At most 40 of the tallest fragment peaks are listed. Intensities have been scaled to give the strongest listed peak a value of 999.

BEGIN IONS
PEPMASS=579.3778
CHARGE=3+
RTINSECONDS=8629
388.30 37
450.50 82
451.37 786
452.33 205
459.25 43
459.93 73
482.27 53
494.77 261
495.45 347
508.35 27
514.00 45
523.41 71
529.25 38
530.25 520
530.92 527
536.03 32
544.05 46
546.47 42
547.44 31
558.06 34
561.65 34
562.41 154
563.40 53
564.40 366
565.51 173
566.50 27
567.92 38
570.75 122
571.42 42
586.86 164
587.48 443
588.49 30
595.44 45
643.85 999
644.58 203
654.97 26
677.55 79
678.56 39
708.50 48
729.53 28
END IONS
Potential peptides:
1) (tmtpro)-VALDTLAALLK(tmtpro) 90%
Modifications: a TMTpro tag on the N-terminus and a TMTpro tag on K11
Molecular formula: C68[13C]14H144N14[15N]4O21
Calculated mass: 1735.1105 Da
Bonds covered: 4 of 10
From protein: Cytosolic carboxypeptidase 1 (AGTPBP1, Q9UPW5)
Residues: 222-232
Taxon: Homo sapiens
Measured neutral mass: 1735.112 Da
Stretches of unproven order: V1-A7
Ion assignments:
450.50 → b6-H2O 2+
451.37 → y1
452.33 → y1 M+1
494.77 → b7 2+
530.25 → b8 2+
564.40 → y2
565.51 → y2 M+1
586.86 → b9 2+
643.85 → b10 2+
677.55 → y3
678.56 → y3 M+1

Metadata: Taxonomy: Homo sapiens. Proteins were cut into peptides with trypsin. For these measurements the instrument was Orbitrap Fusion Lumos and fragmentation was done by CID. Fragment masses are of low resolution, good to about 0.5 m/z.